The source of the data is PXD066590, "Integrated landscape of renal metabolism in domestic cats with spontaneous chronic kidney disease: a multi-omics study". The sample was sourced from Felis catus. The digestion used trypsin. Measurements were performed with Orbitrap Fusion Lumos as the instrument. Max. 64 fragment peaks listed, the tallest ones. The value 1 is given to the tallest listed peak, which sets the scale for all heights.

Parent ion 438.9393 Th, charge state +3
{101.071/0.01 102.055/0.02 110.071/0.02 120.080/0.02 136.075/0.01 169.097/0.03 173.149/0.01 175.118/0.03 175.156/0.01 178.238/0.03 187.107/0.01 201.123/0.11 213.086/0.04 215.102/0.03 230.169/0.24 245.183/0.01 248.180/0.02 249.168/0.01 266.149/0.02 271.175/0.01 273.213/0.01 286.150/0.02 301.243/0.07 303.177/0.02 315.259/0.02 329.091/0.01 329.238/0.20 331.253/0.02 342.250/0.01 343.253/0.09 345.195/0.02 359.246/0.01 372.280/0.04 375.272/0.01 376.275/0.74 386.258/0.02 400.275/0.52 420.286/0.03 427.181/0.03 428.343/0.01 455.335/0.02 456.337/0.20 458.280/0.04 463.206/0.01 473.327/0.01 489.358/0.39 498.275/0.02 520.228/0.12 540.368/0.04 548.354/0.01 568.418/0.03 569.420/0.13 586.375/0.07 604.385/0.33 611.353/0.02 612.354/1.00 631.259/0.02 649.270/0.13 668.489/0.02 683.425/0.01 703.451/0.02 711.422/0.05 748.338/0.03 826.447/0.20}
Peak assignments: b(4)+ (612.35); y(1)+ (376.28); b(2)+ (400.28); y(2)+ (489.36); y(3)+ (604.39); tag ion (230.17); b(6)+ (826.45); b(1)+ (329.24); y(3)-H2O+ (586.38); a(1)+ (301.24); b(5)+ (711.42); internal-PD (213.09); a(2)+ (372.28); internal-DV (215.10); internal-PDVD (427.18); internal-AP (169.10); y(4)+ (703.45); y(2)++ (245.18); internal-DV-CO (187.11); y(1)-NH3+ (359.25); a(5)+ (683.43)
What it could be:
- (tmt)-VAPDVDLK(tmt), high, 99%
Elemental formula: C54[13C]8H105N11[15N]2O17
Matched intensity: 73%
Bonds covered: 6 of 7
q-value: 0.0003
Taxon: Felis catus